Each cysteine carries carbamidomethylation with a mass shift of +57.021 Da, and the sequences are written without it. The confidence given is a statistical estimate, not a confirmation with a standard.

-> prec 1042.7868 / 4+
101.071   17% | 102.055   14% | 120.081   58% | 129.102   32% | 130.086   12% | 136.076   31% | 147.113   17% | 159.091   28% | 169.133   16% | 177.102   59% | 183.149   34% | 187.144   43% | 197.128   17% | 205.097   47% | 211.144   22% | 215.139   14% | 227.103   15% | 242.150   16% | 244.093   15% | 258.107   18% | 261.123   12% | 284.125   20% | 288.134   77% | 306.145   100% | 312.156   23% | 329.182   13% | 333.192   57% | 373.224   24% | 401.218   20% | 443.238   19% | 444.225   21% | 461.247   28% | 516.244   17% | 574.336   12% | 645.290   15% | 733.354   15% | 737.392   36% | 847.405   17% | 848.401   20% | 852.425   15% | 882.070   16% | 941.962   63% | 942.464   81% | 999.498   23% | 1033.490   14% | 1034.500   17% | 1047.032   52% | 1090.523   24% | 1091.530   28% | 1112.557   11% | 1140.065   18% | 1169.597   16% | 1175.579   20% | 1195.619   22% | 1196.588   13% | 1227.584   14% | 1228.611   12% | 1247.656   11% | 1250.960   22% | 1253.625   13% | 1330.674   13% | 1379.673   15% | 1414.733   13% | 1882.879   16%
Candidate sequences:
* GFTINEYTIRPLGVTGVAGEPLPVDSEKDIFDYIQWK: secure
Mods: none | Theoretical neutral mass: 4167.1205 Da | Precursor error: -0.6 ppm | Bond coverage: 16 of 36 | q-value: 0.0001 | Protein's organism: Homo sapiens | Measured neutral mass: 4167.118 Da | Residues whose order the peaks leave open: G1-F2, I4-E6, Y7-R10, P11-T15, G16-V17, G19-E20, P21-L22, P23-I30
Matched peaks:
y1+ 147.11
y2+ 333.19
y3+ 461.25
y4+ 574.34
y5+ 737.39
y6+ 852.43
y7+ 999.50
y15++ 941.96
y17++ 1047.03
y19++ 1140.07
y20++ 1175.58
y22++ 1253.63
y31+++ 1169.60
b2+ 205.10
b3+ 306.15
b10+ 1195.62
y1-H2O+ 129.10
y1-NH3+ 130.09
y3-H2O+ 443.24
y3-NH3+ 444.23
b3-H2O+ 288.13
b4-H2O+ 401.22
b5-NH3+ 516.24
b6-NH3+ 645.29
a2+ 177.10
internal PV-CO 169.13
internal PL-CO 183.15
internal TI-CO 187.14
internal PV 197.13
internal PL 211.14
internal TI 215.14
internal EP 227.10
internal IQ 242.15
internal NE 244.09
internal AGE 258.11
internal GEP 284.13
internal PVD 312.16
internal TIN 329.18
imm(Q) 101.07
imm(E) 102.06
imm(F) 120.08
imm(Y) 136.08
imm(W) 159.09
y15++ M+1 942.46

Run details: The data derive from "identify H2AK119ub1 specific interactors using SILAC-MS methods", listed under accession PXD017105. Source organism: Homo sapiens. Experimental condition: strain: HEK293T; material: nuclear extract pull-down; extract: mononucleosome pull-down, in-gel digest; bait: H2AK119ub1 mononucleosome and unmodified H2A mononucleosome mixed. Enzyme: trypsin. Acquired on Q Exactive with HCD.